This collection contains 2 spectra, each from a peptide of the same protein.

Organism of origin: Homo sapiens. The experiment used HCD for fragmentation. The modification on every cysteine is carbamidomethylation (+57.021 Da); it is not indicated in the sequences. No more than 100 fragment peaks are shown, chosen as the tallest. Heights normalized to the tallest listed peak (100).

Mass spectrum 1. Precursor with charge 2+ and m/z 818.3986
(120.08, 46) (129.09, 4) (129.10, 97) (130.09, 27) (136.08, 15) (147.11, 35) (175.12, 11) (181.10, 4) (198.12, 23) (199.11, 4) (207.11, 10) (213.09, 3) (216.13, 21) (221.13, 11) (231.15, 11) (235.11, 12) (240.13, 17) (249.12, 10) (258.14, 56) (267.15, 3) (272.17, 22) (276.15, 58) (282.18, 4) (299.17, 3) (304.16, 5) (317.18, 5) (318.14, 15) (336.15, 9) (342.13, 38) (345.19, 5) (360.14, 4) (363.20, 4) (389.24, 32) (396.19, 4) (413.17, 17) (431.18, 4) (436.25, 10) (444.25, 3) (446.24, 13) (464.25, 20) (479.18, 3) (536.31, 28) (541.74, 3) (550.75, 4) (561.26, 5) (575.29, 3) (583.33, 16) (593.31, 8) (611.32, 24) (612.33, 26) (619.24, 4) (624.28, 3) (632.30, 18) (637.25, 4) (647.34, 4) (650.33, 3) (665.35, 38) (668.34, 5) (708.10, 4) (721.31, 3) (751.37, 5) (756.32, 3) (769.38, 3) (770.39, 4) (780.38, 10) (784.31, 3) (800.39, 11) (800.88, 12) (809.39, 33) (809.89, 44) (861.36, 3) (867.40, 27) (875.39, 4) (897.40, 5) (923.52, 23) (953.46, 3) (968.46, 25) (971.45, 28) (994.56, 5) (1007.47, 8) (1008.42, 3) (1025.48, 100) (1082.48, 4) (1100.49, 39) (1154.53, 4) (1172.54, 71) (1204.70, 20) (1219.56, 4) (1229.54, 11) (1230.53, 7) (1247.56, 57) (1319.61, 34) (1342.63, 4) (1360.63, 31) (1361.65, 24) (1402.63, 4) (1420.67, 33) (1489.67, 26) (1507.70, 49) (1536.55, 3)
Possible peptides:
1. KSTFFGTSDEFIEK, probability 0.99
Peak labels: y9 (1025.48), y1-H2O (129.10), y10 (1172.54), y2 (276.15), b11 (1247.56), y2-H2O (258.14), y13 (1507.70), immonium F (120.08), p-NH3^2 (809.89), b10 (1100.49), y5 (665.35), y1 (147.11), y11 (1319.61), p-H2O^2 (809.39), y12 (1420.67), y3 (389.24), b12 (1360.63), b9 (971.45), y4 (536.31), y1-NH3 (130.09), y7 (867.40), b13 (1489.67), y8 (968.46), b5 (611.32), b2-H2O (198.12), b2 (216.13), b4 (464.25), a5 (583.33), STF-H2O internal (318.14), b4-H2O (446.24), TF-CO internal (221.13), b11-H2O (1229.54), TF internal (249.12), a4 (436.25), y6 (780.38), STF internal (336.15), y9-H2O (1007.47), b5-H2O (593.31), b11-NH3 (1230.53), b3 (317.18), b7-H2O (751.37), b6 (668.34), TFF internal (396.19), b12-H2O (1342.63), b10-H2O (1082.48), a11 (1219.56), b10^2 (550.75), y10-H2O (1154.53), b2-NH3 (199.11), y5-H2O (647.34), b6-H2O (650.33), b3-H2O (299.17), b11^2 (624.28), b10-H2O^2 (541.74), SDEF internal (479.18)

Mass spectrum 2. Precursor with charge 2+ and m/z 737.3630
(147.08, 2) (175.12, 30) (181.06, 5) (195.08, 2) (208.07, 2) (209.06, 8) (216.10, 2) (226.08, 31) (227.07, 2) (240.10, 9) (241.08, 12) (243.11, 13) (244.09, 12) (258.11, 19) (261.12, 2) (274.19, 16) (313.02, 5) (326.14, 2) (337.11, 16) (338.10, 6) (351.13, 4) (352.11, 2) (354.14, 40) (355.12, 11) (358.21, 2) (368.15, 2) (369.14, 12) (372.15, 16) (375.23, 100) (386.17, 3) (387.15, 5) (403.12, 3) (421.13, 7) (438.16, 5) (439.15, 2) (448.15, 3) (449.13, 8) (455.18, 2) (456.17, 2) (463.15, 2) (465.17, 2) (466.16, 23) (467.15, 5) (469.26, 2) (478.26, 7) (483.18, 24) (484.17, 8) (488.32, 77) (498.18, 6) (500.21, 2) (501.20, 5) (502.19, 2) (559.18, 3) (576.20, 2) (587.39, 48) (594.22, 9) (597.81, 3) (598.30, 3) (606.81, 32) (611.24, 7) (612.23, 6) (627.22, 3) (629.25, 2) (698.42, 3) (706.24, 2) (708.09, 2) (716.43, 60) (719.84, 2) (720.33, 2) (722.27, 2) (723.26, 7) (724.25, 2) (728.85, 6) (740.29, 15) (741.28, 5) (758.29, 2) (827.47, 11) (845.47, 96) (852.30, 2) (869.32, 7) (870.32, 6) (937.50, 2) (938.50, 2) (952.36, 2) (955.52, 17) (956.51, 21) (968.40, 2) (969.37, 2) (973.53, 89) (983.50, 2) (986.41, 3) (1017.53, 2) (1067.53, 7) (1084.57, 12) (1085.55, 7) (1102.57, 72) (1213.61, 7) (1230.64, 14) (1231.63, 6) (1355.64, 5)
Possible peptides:
1. ENQEQEEVITVR, probability 0.99
Peak labels: y3 (375.23), y7 (845.47), y8 (973.53), y4 (488.32), y9 (1102.57), y6 (716.43), y5 (587.39), b3-H2O (354.14), y10-H2O^2 (606.81), b2-H2O (226.08), y1 (175.12), b4-H2O (483.18), y8-NH3 (956.51), QE internal (258.11), y8-H2O (955.52), b3 (372.15), y2 (274.19), b6-H2O (740.29), NQ internal (243.11), EQE-H2O internal (369.14), y9-H2O (1084.57), b2 (244.09), b3-NH3 (355.12), y7-H2O (827.47), QE-H2O internal (240.10), b4-NH3 (484.17), y8-H2O^2 (478.26), y9-NH3 (1085.55), y10-NH3 (1213.61), b7-H2O (869.32), b5-H2O (611.24), p-NH3^2 (728.85), b5-NH3 (612.23), b7-NH3 (870.32), EQE internal (387.15), b4 (501.20), QEQ internal (386.17), y6-H2O (698.42), b8 (986.41), QEQ-H2O internal (368.15), a2 (216.10), y3-NH3 (358.21), b5 (629.25), b6 (758.29), b8-H2O (968.40), NQEQ internal (500.21), b2-NH3 (227.07), b8-NH3 (969.37)

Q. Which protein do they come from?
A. Sorting nexin-11 (SNX11, Q9Y5W9).

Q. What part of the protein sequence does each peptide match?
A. ENQEQEEVITVR (9-20), KSTFFGTSDEFIEK (85-98).

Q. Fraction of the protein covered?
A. Covered residues: 26/270 (10%).